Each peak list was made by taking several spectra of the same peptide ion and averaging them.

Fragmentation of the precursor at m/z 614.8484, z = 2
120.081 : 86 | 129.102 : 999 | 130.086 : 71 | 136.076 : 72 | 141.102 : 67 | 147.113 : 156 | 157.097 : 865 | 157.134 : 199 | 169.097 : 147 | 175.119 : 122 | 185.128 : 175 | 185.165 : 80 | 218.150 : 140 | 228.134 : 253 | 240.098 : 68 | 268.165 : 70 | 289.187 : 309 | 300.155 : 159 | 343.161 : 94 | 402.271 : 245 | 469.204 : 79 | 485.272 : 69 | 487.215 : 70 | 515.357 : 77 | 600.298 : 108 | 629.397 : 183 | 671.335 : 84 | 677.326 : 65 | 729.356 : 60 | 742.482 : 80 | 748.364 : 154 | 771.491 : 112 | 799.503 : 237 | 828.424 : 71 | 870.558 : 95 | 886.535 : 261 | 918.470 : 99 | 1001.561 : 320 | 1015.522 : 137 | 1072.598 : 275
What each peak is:
* 147.113 = y1
* 218.150 = y2
* 289.187 = y3
* 402.271 = y4
* 515.357 = y5
* 629.397 = y6
* 742.482 = y7
* 799.503 = y8
* 886.535 = y9
* 1001.561 = y10
* 1072.598 = y11
* 157.097 = b1
* 228.134 = b2
* 343.161 = b3
* 487.215 = b5
* 600.298 = b6
* 130.086 = y1-NH3
* 469.204 = b5-H2O
* 129.102 = a1
* 157.134 = int IA-CO
* 185.128 = int IA
Putative peptide: [+43.0058]-LADSGLNIIAAK (99%)
PTMs: carbamylation on the N-terminus; Calculated monoisotopic mass: 1227.6823 Da; Organism: Escherichia coli

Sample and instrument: organism=Escherichia coli. How were the ions fragmented? By HCD.